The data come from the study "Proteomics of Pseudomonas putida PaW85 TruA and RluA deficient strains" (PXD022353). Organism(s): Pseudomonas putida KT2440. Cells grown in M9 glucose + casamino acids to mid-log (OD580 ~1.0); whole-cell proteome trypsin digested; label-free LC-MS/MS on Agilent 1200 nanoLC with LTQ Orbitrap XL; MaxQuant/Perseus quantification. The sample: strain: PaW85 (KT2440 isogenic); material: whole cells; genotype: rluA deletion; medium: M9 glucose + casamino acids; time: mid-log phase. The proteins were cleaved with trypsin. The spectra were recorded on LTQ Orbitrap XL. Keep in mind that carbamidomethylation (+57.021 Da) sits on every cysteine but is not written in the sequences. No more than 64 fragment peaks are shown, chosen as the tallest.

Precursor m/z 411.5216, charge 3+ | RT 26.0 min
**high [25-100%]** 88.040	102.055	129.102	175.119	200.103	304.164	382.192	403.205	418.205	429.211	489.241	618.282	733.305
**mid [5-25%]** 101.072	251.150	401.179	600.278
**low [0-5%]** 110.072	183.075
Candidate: AQQTADEANER (almost certain, 99%)
Error: +0.1 ppm
Backbone bonds with an ion: 8 of 10
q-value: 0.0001
Residues the ladder does not order: A1-Q2, Q3-T4
Ions assigned: y3 at 418.205, y4 at 489.241, imm. E at 102.055, b2 at 200.103, y1 at 175.119, y6 at 733.305, b4 at 429.211, y5 at 618.282, imm. D at 88.040, y2 at 304.164, y5-18 at 600.278, y3-17 at 401.179, imm. Q at 101.072, b2-17 at 183.075